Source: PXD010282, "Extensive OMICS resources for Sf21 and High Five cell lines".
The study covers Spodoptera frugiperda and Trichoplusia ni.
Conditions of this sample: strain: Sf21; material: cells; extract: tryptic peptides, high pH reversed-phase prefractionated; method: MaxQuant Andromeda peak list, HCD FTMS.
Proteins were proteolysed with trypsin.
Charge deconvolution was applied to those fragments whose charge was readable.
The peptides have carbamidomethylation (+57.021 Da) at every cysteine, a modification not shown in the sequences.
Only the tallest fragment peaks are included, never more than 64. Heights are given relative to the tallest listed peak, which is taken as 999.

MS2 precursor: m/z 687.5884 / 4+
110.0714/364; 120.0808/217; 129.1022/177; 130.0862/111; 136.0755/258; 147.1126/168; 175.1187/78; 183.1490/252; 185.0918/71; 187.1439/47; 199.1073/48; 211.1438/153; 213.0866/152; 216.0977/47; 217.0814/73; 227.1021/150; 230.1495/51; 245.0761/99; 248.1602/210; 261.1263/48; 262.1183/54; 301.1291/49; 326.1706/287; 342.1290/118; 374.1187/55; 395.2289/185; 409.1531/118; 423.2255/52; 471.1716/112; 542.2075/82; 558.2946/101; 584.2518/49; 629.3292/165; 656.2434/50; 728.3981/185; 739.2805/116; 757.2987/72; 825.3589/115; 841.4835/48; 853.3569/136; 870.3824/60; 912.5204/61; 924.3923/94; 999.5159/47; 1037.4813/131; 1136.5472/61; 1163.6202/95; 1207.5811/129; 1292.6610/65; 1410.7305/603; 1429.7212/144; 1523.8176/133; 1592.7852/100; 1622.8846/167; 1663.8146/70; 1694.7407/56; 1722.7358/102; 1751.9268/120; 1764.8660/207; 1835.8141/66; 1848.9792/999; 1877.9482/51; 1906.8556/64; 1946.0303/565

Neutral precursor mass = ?
2746.324 Da, where the mass equals 4 times (m/z − 1.00728).

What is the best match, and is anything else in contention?
LPDEEANTITAYHEGGHAIVAYFTK (0.99)

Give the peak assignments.
147.1126 -> y1+ | 248.1602 -> y2+ | 395.2289 -> y3+ | 558.2946 -> y4+ | 629.3292 -> y5+ | 728.3981 -> y6+ | 841.4835 -> y7+ | 912.5204 -> y8+ | 1163.6202 -> y11+ | 1292.6610 -> y12+ | 1429.7212 -> y13+ | 1592.7852 -> y14+ | 1663.8146 -> y15+ | 1764.8660 -> y16+ | 1877.9482 -> y17+ | 211.1438 -> b2+ | 326.1706 -> b3+ | 584.2518 -> b5+ | 870.3824 -> b8+ | 1835.8141 -> b17+ | 1906.8556 -> b18+ | 129.1022 -> y1-H2O+ | 130.0862 -> y1-NH3+ | 230.1495 -> y2-H2O+ | 853.3569 -> b8-NH3+ | 183.1490 -> a2+ | 185.0918 -> internal PD-CO | 213.0866 -> internal PD | 216.0977 -> internal NT | 217.0814 -> internal DE-CO | 245.0761 -> internal DE | 301.1291 -> internal YH | 342.1290 -> internal PDE | 374.1187 -> internal DEE | 471.1716 -> internal PDEE | 542.2075 -> internal PDEEA | 110.0714 -> immonium H | 120.0808 -> immonium F | 136.0755 -> immonium Y

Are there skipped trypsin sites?
No site was missed.

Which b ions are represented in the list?
b2, b3, b5, b8, b17 and b18.